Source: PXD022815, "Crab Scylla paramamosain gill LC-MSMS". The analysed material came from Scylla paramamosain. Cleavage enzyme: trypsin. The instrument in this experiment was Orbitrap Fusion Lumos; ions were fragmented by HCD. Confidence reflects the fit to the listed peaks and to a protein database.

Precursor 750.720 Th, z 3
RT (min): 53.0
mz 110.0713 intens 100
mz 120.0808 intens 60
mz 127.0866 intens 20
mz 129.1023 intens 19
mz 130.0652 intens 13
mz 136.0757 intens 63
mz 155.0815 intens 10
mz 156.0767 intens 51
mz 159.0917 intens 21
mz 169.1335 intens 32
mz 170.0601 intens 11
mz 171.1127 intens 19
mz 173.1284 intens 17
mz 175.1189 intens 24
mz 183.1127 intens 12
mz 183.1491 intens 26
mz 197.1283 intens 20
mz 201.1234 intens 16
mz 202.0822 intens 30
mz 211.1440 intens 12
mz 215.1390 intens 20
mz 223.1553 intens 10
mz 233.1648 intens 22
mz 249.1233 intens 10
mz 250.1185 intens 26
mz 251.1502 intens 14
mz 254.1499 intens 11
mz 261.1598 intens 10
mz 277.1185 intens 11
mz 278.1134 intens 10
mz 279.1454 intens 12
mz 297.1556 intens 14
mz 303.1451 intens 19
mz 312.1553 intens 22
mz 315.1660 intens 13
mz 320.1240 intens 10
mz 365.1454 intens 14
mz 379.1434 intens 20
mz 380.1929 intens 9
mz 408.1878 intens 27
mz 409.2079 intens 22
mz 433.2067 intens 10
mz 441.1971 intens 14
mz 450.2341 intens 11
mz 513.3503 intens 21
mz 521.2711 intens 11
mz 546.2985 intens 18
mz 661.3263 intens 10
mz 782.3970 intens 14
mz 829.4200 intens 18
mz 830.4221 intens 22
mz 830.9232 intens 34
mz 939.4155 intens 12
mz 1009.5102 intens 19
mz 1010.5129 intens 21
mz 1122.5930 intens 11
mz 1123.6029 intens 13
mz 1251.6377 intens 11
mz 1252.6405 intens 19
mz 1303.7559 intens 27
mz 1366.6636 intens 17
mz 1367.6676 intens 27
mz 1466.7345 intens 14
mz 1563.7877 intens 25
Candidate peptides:
- LSNYLPPVDELYW[+31.9898]DRPIK: 0.40
Peak annotations: y4 = 513.3503, y7 +YW[+31.9898]D = 1009.5102, y8 +L = 1122.5930, y9 +E = 1251.6377, y10 +D = 1366.6636, y13^2+ +PPV = 830.4221, b2 +LS = 201.1234, b3 +N = 315.1660, y1-18 = 129.1023, y6-17 = 829.4200, b2-18 = 183.1127, b3-18 = 297.1556, a2 = 173.1284, PVD internal = 312.1553, SNY internal = 365.1454, PPVD internal = 409.2079, PVDE internal = 441.1971, immonium Y = 136.0757, immonium W = 159.0917, y13^2+ isotope = 830.9232, y7 isotope = 1010.5129, y8 isotope = 1123.6029, y10 isotope = 1367.6676